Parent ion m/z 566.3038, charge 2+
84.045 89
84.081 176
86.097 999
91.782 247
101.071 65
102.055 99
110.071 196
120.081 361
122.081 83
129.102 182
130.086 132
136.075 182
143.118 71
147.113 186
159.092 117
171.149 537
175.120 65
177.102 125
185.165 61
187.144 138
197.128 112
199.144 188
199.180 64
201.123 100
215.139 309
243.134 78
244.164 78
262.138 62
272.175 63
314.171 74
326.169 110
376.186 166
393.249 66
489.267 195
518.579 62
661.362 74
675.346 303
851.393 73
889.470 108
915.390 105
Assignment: ELTLWINDK
Probability: 0.99
Theoretical neutral mass: 1130.5972 Da
Mass error: -3.6 ppm
Explained intensity: 51%
Backbone bonds with an ion: 6 of 8
Source protein: Spectrin beta chain, erythrocytic (Sptb, P15508)
Residues: 1277-1285
Protein's organism: Mus musculus
Matched peaks: {"147.113": "y1", "262.138": "y2", "376.186": "y3", "489.267": "y4", "675.346": "y5", "889.470": "y7", "243.134": "b2", "129.102": "y1-H2O", "130.086": "y1-NH3", "326.169": "b3-H2O", "102.055": "a1", "215.139": "a2", "84.045": "imm(E-H2O)", "84.081": "imm(K-NH3)", "86.097": "imm(L/I)", "159.092": "imm(W)"}

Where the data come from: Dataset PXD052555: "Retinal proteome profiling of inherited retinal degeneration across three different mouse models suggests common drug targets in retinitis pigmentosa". The sample is from Mus musculus. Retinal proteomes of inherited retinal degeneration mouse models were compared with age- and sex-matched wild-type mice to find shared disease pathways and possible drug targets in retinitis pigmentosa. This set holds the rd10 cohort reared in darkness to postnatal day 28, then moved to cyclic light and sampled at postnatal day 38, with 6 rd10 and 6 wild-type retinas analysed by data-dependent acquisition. Sample details: material: retina; genotype: Pde6b rd10 homozygous; health: retinitis pigmentosa model; time: postnatal day 38; setting: dark rearing to postnatal day 28, then cyclic light rearing for 9 days; sex: male. Protein digestion was performed with trypsin. Mass spectrometer Q Exactive, fragmentation HCD.